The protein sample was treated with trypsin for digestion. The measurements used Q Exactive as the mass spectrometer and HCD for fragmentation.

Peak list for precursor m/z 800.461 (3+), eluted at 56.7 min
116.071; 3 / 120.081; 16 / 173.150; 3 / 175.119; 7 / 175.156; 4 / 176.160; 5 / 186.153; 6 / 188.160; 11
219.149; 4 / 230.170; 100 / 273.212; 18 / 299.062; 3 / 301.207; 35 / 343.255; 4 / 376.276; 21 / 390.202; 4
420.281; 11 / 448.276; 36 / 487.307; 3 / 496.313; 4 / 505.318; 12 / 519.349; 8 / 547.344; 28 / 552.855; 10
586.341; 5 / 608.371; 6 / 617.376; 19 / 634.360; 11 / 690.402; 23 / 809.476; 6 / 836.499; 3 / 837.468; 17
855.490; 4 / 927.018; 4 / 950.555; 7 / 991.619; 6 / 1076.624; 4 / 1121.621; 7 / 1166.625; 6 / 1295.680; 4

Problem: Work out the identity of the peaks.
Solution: y1+ (376.28), y2+ (505.32), y3+ (634.36), y4+ (991.62), y4++ (496.31), y5++ (552.86), y6++ (617.38), y10++ (855.49), y11++ (927.02), b1+ (301.21), b2+ (448.28), b3+ (547.34), b4+ (690.40), b5+ (837.47), b6+ (950.56), b8+ (1166.63), b9+ (1295.68), y2-H2O+ (487.31), y6-H2O++ (608.37), a1+ (273.21), a2+ (420.28), a3+ (519.35), a5+ (809.48), internal FVE(me) (390.20), F immonium (120.08), tag ion (230.17)

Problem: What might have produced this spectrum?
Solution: (tmt)-AFVE(me)FLTDEIK(tmt)EEK(tmt)
How sure: high, 90%

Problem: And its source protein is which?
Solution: Complement component 1 Q subcomponent-binding protein, mitochondrial (C1qbp, O35658), residues 78 to 91.

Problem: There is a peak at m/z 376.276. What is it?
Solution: Ion y1+ is the peak at m/z 376.276: the last residue (K), charge 1+.

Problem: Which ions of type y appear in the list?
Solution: y1, y2, y3, y4, y5, y6, y10 and y11.

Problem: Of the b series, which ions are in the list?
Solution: b1, b2, b3, b4, b5, b6, b8 and b9.